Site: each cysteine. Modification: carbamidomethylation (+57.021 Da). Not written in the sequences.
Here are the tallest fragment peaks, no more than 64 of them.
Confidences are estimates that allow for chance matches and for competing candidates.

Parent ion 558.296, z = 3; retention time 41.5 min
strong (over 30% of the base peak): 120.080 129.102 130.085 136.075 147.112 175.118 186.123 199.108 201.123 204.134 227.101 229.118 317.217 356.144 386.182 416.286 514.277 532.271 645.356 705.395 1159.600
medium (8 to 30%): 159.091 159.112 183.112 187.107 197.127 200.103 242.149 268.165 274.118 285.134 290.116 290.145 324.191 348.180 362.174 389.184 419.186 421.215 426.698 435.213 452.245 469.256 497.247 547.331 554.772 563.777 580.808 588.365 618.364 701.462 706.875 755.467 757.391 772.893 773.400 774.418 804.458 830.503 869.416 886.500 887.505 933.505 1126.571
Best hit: KTFHPEEVSAMVLGK (prob. 99%)
Theoretical neutral mass: 1671.8654 Da | Explained intensity: 66% | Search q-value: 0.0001 | Protein match: Heat shock protein HSP70 (TGGT1_273760, A0A125YP12) | Residues: 113-127 | Residues whose order the peaks leave open: T2-H4, P5-E6
Assigned peaks:
| m/z | ion |
|---|---|
| 120.08 | Imm-F |
| 129.10 | y(1)-18 |
| 130.09 | y(1)-17 |
| 147.11 | y(1) |
| 159.11 | y(3)^2 |
| 186.12 | y(2)-18 |
| 187.11 | y(2)-17 |
| 199.11 | int PE-28 |
| 204.13 | y(2) |
| 227.10 | int PE |
| 285.13 | int FH |
| 290.12 | int SAM |
| 317.22 | y(3) |
| 356.14 | int PEE |
| 362.17 | b(6)-17^2 |
| 386.18 | int TFH |
| 389.18 | int VSAM |
| 416.29 | y(4) |
| 426.70 | b(7)-17^2 |
| 435.21 | b(7)^2 |
| 497.25 | b(4)-17 |
| 514.28 | b(4) |
| 547.33 | y(5) |
| 554.77 | b(10)-18^2 |
| 563.78 | b(10)^2 |
| 618.36 | y(6) |
| 705.40 | y(7) |
| 772.89 | y(14)^2 |
| 773.40 | y(14)^2+i |
| 804.46 | y(8) |
| 869.42 | b(7) |
| 933.51 | y(9) |
| 1159.60 | y(11) |
Probably mixed in: EVLQLIEDR [z=2] - y(1) 175.12, b(2) 229.12, y(2) 290.15, y(3) 419.19, y(4) 532.27, y(5) 645.36, y(7) 886.50

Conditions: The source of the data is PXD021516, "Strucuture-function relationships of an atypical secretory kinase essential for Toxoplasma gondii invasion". The sample is from Toxoplasma gondii GT1. The protease used was trypsin. Spectra from Q Exactive Plus.